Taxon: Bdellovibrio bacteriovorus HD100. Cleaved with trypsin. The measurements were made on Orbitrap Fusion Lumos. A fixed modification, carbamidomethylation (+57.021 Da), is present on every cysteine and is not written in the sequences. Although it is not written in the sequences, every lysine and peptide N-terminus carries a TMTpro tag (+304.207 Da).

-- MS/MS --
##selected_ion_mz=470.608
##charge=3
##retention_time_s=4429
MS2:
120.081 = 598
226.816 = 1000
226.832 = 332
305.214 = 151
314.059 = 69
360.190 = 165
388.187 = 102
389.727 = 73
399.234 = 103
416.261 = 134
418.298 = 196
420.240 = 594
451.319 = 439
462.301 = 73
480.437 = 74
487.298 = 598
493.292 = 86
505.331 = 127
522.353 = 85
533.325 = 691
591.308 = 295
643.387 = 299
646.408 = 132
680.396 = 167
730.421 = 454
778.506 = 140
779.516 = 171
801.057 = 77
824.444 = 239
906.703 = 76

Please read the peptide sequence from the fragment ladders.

Taking the precursor at m/z 470.608 with its charge of 3+, we get a neutral mass of 1408.802 Da.

y series, read from the C-terminus, starting from water plus a proton (19.018):
y(n) 416.261: +397.243 = unidentified residues
y(n) 487.298: +71.037 = A
y(n) 643.387: +156.089 = a gap (could be R, or G + V, in either order)
y(n) 730.421: +87.034 = S
Going from the last y ion to the whole peptide (MH+): 679.39 = unidentified residues

Stepping through the b ions from the N-terminus, beginning from a proton (1.007):
b1 420.240: +419.233 = D with the terminal +304.21
b2 533.325: +113.085 = L/I
b3 680.396: +147.071 = F
b5 824.444: +144.048 = a gap (could be G + S, in either order)

The complement of y 643.387 lies 57.01 from b 824.444: G
The complement of y 487.298 lies 99.07 from b 824.444: V

What the steps support is DLFSGVA(397.243 Da); they leave the rest open. Each L may be isoleucine.

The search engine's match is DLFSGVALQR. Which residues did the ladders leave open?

LQR weighs 397.244, for the gap of 397.243.
The peptide's calculated mass is 1408.800 Da.

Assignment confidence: confident
Assignments:
* 416.261 = y_3
* 487.298 = y_4
* 643.387 = y_6
* 730.421 = y_7
* 420.240 = b_1
* 533.325 = b_2
* 680.396 = b_3
* 824.444 = b_5
* 399.234 = y_3-17
* 505.331 = a_2
* 120.081 = imm F
* 305.214 = intact tag